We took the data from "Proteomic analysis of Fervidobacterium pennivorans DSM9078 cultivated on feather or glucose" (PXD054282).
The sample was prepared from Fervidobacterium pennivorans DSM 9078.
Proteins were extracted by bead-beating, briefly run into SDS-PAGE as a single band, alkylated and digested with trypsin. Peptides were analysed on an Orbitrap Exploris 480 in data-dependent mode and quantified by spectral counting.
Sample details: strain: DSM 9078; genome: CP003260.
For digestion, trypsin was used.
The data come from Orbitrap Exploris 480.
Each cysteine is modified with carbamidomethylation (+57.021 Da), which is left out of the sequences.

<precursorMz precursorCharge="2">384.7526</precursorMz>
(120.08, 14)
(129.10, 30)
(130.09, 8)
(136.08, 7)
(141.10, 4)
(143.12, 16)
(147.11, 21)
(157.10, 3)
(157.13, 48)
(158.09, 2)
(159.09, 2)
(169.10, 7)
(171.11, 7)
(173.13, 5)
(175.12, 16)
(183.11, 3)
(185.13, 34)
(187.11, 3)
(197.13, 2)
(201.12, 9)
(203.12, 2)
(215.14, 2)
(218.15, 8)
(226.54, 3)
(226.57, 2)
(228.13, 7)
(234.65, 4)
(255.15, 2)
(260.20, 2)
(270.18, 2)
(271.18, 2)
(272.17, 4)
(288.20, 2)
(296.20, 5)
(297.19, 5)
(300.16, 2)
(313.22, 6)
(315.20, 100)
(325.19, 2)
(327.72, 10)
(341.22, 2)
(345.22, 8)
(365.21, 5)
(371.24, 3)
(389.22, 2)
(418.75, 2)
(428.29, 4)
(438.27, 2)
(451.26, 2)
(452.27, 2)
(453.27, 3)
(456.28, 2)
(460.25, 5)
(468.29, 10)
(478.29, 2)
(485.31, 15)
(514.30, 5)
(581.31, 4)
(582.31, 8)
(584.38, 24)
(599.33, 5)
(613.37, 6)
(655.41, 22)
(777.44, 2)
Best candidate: IAVGIPAK (confidence 99%)
PTMs: none
Formula: C36H65N9O9
Monoisotopic mass: 767.4905 Da
Share of listed intensity explained: 69%
Measured neutral mass: 767.491 Da
Ion assignments: y(1) = 147.11, y(2) = 218.15, y(3) = 315.20, y(4) = 428.29, y(5) = 485.31, y(6) = 584.38, y(7) = 655.41, b(2) = 185.13, b(4) = 341.22, y(1)-H2O = 129.10, y(1)-NH3 = 130.09, y(2)-NH3 = 201.12, y(3)-H2O = 297.19, a(2) = 157.13, a(4) = 313.22, int. PA-CO = 141.10, int. AV-CO = 143.12, int. VG = 157.10, int. PA = 169.10, int. AV = 171.11, int. AVG = 228.13, int. VGI = 270.18